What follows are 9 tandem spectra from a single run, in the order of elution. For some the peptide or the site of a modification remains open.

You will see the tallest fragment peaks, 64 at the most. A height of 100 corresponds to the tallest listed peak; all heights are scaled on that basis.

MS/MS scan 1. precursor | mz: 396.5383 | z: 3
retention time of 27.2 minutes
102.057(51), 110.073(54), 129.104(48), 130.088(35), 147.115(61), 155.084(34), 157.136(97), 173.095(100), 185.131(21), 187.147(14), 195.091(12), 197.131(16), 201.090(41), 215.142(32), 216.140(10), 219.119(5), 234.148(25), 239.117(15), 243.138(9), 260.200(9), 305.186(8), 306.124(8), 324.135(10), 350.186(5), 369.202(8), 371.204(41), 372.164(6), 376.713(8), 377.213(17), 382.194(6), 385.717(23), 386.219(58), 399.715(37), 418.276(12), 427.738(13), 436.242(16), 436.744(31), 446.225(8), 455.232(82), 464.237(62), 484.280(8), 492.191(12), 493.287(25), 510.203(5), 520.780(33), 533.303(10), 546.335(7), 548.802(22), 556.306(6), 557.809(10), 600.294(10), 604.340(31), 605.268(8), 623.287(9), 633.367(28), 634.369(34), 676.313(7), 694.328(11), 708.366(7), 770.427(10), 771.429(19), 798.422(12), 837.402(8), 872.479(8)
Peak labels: 600.294: y5, 350.186: y6++ +V, 798.422: y7 +V, 399.715: y7++, 243.138: b2 +EI, 382.194: y3-NH3, 464.237: y8-H2O++, 520.780: y9-H2O++, 372.164: b3-H2O, 102.057: a1, 215.142: a2, 110.073: imm. H
Hits:
1) EIM[Oxidation]VVSNHSR (55%)

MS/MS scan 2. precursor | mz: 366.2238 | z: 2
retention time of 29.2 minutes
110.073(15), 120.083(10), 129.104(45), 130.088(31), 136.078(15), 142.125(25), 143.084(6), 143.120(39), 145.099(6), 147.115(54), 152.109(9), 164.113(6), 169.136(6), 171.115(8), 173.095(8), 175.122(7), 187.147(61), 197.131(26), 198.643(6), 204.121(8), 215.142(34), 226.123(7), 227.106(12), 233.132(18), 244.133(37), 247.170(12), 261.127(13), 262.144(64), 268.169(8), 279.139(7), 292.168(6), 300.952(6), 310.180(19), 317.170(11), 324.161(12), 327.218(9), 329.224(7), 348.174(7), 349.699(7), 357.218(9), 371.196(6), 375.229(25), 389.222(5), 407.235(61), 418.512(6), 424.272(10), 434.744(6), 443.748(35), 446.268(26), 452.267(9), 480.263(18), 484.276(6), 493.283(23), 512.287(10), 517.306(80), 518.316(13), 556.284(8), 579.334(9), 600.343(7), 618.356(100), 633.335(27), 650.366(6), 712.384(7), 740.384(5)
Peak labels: 147.115: y1 +K, 262.144: y2 +D, 375.229: y3 +I, 446.268: y4 +A, 517.306: y5 +A, 618.356: y6 +T, 215.142: b2 +IT, 357.218: b4 +AA, 129.104: y1-H2O, 130.088: y1-NH3, 244.133: y2-H2O, 600.343: y6-H2O, 197.131: b2-H2O, 268.169: b3-H2O, 187.147: a2, 329.224: a4, 143.084: internal AA, 145.099: internal TA-CO, 173.095: internal TA, 371.196: internal AAID
Hits:
1) ITAAIDK (99%)
Formula: C32H58N8O11

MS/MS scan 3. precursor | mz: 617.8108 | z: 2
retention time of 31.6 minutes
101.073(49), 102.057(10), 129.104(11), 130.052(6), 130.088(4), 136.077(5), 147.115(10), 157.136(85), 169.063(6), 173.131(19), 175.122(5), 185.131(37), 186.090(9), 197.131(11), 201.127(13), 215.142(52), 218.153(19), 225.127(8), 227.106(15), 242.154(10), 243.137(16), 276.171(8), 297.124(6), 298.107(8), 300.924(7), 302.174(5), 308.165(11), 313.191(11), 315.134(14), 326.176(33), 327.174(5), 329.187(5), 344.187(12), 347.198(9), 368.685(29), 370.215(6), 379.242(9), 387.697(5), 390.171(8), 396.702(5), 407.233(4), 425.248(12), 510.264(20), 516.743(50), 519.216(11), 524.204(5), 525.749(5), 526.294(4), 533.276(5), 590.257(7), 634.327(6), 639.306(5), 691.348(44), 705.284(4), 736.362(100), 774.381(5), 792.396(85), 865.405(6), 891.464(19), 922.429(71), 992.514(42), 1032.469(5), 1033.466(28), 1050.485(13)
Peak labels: 147.115: y1 +K, 218.153: y2 +A, 347.198: y3 +E, 510.264: y4 +Y, 639.306: y5 +E, 736.362: y6 +P, 368.685: y6++, 865.405: y7 +E, 922.429: y8 +G, 1050.485: y9 +Q, 525.749: y9++, 185.131: b2 +AL, 313.191: b3 +Q, 370.215: b4 +G, 129.104: y1-H2O, 130.088: y1-NH3, 201.127: y2-NH3, 329.187: y3-H2O, 1032.469: y9-H2O, 1033.466: y9-NH3, 516.743: y9-H2O++, 157.136: a2, 186.090: internal QG, 227.106: internal EP, 242.154: internal LQ, 297.124: internal QGE-H2O, 315.134: internal QGE, 390.171: internal PEY, 519.216: internal EPEY, 590.257: internal PEYEA, 101.073: imm. Q, 102.057: imm. E, 136.077: imm. Y
Hits:
1) ALQGEPEYEAK (99%)
Formula: C54H83N13O20
Likely also present: EITVTGTQETR [z=2] - 175.122: y1, 243.137: b2, 276.171: y2, 344.187: b3, 533.276: y4, 634.327: y5, 691.348: y6, 792.396: y7, 891.464: y8, 992.514: y9

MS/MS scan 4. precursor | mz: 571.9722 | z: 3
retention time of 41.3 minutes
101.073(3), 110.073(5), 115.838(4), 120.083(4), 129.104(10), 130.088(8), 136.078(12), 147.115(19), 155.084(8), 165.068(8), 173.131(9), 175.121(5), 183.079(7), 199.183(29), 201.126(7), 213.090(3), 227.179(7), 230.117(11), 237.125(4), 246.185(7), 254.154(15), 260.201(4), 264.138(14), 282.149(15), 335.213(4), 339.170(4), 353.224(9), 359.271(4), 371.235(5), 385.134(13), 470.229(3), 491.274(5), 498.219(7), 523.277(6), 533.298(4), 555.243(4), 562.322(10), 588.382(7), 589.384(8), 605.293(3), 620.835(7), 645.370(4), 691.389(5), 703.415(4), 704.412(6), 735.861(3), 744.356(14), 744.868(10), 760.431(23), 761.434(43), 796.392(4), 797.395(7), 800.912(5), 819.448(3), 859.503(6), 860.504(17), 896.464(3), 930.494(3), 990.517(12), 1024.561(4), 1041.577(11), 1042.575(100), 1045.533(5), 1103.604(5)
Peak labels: 147.115: y1 +K, 260.201: y2 +I, 491.274: y4 +C[Carbamidomethyl]A, 691.389: y6 +SI, 819.448: y8 +GA, 990.517: y10 +GN, 1103.604: y11 +I, 620.835: y12++ +H, 800.912: y15++ +ISC[Carbamidomethyl], 227.179: b2 +II, 129.104: y1-H2O, 130.088: y1-NH3, 735.861: y14-NH3++, 199.183: a2, 385.134: internal SC[Carbamidomethyl]H, 498.219: internal ISC[Carbamidomethyl]H, 110.073: imm. H
Hits:
1) IISC[Carbamidomethyl]HIGNGASIC[Carbamidomethyl]AIK (99%)
Formula: C72H124N22O22S2

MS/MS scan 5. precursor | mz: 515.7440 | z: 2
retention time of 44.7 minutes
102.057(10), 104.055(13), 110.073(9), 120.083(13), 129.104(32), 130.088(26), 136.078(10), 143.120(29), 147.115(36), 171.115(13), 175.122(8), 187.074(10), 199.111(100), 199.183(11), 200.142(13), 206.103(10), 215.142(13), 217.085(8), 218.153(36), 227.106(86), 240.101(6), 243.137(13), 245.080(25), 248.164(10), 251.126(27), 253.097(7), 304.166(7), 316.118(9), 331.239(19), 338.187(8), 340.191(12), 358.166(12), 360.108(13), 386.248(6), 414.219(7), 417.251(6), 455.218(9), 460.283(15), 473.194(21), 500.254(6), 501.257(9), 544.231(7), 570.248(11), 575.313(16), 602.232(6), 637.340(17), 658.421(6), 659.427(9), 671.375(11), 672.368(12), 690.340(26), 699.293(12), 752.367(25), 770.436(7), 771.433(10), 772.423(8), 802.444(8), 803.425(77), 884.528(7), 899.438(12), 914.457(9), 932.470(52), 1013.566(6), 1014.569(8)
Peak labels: 175.122: y1 +R, 338.187: y2 +Y, 637.340: y5 +GIE, 752.367: y6 +D, 899.438: y7 +F, 251.126: a2, 102.057: imm. E, 104.055: imm. M, 120.083: imm. F, 136.078: imm. Y
Hits:
1) MFDGIEYR (90%)
Formula: C46H67N11O14S

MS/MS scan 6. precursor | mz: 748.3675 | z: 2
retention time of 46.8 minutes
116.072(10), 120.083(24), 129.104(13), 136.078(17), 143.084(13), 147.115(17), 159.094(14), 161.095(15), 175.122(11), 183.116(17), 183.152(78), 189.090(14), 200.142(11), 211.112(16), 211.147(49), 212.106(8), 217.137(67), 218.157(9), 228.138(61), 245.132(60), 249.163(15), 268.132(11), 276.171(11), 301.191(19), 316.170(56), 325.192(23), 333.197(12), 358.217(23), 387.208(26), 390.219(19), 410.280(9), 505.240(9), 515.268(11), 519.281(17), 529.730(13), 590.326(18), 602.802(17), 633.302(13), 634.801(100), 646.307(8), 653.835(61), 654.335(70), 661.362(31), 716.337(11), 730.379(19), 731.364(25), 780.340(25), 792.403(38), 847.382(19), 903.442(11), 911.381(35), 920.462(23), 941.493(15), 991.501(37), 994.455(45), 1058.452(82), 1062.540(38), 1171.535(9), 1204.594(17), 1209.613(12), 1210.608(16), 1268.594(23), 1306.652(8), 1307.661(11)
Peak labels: 175.122: y1 +R, 390.219: y4 +SGA, 505.240: y5 +D, 633.302: y6 +Q, 780.340: y7 +M[Oxidation], 911.381: y8 +M, 1058.452: y9 +F, 529.730: y9++, 1171.535: y10 +I, 1268.594: y11 +P, 634.801: y11++, 228.138: b2 +LN, 325.192: b3 +P, 716.337: y7-CH4SO, 847.382: y8-CH4SO, 994.455: y9-CH4SO, 1204.594: y11-CH4SO, 602.802: y11-CH4SO++, 211.112: b2-NH3, 200.142: a2, 358.217: internal PIF, 120.083: imm. F
Hits:
1) LNPIFMM[Oxidation]QDSGAR (95%)
Formula: C63H102N18O20S2

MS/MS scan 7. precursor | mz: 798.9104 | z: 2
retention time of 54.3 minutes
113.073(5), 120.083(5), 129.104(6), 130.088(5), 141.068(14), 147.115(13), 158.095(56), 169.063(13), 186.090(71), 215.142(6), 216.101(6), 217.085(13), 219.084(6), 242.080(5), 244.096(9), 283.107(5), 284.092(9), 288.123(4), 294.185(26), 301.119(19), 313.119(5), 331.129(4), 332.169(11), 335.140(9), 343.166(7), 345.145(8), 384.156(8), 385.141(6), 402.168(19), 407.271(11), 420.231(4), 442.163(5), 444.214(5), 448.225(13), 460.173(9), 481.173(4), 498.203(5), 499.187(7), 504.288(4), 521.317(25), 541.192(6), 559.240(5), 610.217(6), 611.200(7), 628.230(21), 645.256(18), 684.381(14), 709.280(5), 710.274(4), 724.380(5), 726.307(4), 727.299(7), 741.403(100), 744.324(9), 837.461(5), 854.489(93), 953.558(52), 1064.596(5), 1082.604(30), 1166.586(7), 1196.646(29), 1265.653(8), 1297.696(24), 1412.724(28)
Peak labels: 724.380: y6, 837.461: y7 +I, 1166.586: y10 +VDD, 1265.653: y11 +V, 219.084: b2 +M[Oxidation]A, 332.169: b3 +I, 158.095: y1-NH3
Hits:
1) M[Oxidation]AIVVDDIIDTGYR (65%)
2) DGASAAM[Oxidation]ANAGVKAFAK via the M+1 peak (20%)
Likely also present: NADTNEVIGYNLFK [z=2] - 147.115: y1, 186.090: b2, 294.185: y2, 301.119: b3, 402.168: b4, 407.271: y3, 521.317: y4, 645.256: b6, 684.381: y5, 741.403: y6, 744.324: b7, 854.489: y7, 953.558: y8, 1082.604: y9, 1196.646: y10, 1297.696: y11, 1412.724: y12

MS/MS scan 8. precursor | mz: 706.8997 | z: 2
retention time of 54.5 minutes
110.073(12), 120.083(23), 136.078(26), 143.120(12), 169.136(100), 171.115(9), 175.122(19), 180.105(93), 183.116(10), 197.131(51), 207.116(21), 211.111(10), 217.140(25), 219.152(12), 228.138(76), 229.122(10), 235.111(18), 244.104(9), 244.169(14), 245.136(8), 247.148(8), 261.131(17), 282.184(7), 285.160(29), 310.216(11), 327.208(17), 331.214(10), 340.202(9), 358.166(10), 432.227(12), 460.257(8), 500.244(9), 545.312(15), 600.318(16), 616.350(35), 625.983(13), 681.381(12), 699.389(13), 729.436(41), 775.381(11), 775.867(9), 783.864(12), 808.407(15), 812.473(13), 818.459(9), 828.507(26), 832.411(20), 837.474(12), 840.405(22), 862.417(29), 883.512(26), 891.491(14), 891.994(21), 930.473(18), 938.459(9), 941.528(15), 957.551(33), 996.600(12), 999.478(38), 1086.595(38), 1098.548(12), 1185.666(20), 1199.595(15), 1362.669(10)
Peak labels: 175.122: y1 +R, 432.227: y3 +QE, 545.312: y4 +L, 616.350: y5 +A, 729.436: y6 +I, 828.507: y7 +V, 957.551: y8 +E, 1086.595: y9 +E, 1185.666: y10 +V, 228.138: b2 +LN, 327.208: b3 +V, 211.111: b2-NH3, 358.166: internal VEE
Hits:
1) LNVEEVIALQER (99%)
Formula: C61H105N17O21

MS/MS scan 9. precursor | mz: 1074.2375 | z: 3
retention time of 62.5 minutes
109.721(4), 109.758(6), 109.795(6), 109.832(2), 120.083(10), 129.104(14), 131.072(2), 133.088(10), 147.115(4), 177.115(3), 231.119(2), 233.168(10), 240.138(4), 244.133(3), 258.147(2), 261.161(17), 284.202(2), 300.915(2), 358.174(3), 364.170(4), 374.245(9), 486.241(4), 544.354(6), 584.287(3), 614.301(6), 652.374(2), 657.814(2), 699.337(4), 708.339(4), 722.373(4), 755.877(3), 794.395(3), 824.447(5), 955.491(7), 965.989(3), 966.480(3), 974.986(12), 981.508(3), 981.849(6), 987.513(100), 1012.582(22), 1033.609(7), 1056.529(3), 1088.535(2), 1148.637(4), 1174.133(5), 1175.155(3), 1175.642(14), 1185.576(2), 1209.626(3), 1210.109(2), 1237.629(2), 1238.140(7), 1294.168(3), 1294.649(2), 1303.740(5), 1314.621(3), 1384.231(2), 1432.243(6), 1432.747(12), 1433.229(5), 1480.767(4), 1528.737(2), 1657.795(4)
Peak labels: 147.115: y1 +K, 374.245: y3 +LN, 544.354: y5 +GI, 1012.582: y9, 1175.642: y10 +Y, 1303.740: y11 +K, 652.374: y11++, 1174.133: y20++, 1209.626: y21++ +A, 1238.140: y22++ +G, 1432.243: y25++ +PYQ, 987.513: y26+++ +P, 261.161: b2 +LF, 1480.767: b26++, 129.104: y1-H2O, 244.133: y2-NH3, 1657.795: b15-H2O, 233.168: a2, 284.202: internal GIL, 486.241: internal PPYQ, 614.301: internal PPYQGA, 120.083: imm. F, 1432.747: y25++ M+1
Hits:
1) LFPPYQGAPLMTEETLEKYPELEGILNK (90%)
Formula: C149H230N32O45S

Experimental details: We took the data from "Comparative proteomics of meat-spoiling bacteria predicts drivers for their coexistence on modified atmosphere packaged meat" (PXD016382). Experimental condition: material: bacterial cells; medium: meat simulation medium; time: exponential growth phase. Protease used: trypsin. Which instrument and fragmentation? Q Exactive HF-X and HCD.